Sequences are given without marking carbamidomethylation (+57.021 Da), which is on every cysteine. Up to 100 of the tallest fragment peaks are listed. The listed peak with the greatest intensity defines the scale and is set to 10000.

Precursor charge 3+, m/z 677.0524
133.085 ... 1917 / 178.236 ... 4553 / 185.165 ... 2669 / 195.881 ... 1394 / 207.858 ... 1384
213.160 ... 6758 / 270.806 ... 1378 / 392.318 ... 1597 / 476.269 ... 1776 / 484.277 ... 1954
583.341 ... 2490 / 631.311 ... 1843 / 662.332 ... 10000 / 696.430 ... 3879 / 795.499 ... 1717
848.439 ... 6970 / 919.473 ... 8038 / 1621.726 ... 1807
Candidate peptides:
  LVLEQIVTTIASVADTVEK, very likely
Chemical formula: C90H157N21O31 | Theoretical neutral mass: 2028.1354 Da | Matched intensity: 74% | Bond coverage: 8 of 18 | Neutral mass: 2028.135 Da
Assignments: [(185.17, "a2"), (213.16, "b2"), (476.27, "y4"), (484.28, "int(LEQI)"), (583.34, "b5"), (662.33, "y6"), (696.43, "b6"), (795.50, "b7"), (848.44, "y8"), (919.47, "y9")]

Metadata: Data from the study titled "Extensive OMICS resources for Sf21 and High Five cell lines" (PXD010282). The study covers Spodoptera frugiperda and Trichoplusia ni. The sample: strain: High Five; material: cells; extract: tryptic peptides, high pH reversed-phase prefractionated; method: MaxQuant Andromeda peak list, HCD FTMS. The proteins were cleaved with trypsin. Note that fragments of known charge are reported as if singly charged.